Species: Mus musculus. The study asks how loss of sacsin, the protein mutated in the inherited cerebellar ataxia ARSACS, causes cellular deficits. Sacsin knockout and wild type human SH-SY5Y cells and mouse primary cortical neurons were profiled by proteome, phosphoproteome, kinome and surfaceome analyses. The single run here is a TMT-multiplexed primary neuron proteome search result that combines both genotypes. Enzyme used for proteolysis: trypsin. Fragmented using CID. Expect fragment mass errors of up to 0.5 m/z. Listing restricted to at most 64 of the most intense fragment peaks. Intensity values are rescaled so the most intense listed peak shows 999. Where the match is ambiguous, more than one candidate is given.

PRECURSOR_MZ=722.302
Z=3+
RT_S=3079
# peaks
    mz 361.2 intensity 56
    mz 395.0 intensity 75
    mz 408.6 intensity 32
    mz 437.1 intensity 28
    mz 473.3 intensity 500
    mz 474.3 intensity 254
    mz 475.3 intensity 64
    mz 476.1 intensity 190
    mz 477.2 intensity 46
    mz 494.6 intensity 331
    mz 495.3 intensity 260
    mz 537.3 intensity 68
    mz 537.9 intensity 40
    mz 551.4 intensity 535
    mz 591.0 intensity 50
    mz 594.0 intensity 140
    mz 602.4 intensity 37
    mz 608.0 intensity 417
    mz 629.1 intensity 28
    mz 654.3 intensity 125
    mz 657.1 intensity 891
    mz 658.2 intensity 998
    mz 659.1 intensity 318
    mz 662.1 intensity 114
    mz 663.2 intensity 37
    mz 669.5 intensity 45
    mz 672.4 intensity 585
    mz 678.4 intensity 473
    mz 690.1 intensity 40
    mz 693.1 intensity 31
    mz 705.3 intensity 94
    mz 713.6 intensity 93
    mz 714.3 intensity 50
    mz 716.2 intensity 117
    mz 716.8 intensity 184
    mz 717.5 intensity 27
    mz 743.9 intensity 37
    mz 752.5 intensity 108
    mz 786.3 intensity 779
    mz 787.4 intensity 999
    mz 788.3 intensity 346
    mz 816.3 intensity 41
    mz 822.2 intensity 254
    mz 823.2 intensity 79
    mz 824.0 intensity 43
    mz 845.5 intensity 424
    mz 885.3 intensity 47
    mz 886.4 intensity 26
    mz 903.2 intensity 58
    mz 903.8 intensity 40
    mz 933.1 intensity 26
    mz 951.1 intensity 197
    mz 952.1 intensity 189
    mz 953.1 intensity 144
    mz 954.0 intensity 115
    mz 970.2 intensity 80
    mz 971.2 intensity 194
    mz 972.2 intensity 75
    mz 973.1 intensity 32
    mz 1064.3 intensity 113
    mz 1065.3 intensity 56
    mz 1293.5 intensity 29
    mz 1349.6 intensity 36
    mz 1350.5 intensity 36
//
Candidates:
1. (+229.16)-EC(+57.02)C(+57.02)HGDLLEC(+57.02)ADDRAD (0.99)
Modified residues: a TMT 6/10/11-plex tag on the N-terminus, carbamidomethylation on C2, carbamidomethylation on C3 and carbamidomethylation on C10
Chemical formula: C81[13C]4H134N25[15N]O34S3
Explained intensity: 34%
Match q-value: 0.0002
Precursor neutral mass: 2163.884 Da
Specificity: one end was not made by the enzyme
Residues the ladder does not order: C2-H4, A15-D16
Peak identities:
361.2,y3
408.6,b4 2+
437.1,b5 2+
476.1,y4
477.2,y4 isotope
494.6,b6 2+
551.4,b7 2+
591.0,y5
608.0,b8 2+
654.3,b14 3+
662.1,y6
663.2,y6 isotope
672.4,b9 2+
716.2,prec-H2O 3+
752.5,b10 2+
816.3,b4
822.2,y7
823.2,y7 isotope
845.5,b12 2+
903.8,y15 2+
951.1,y8
970.2,b6-H2O
1064.3,y9
1065.3,y9 isotope
1349.6,y12
1350.5,y12 isotope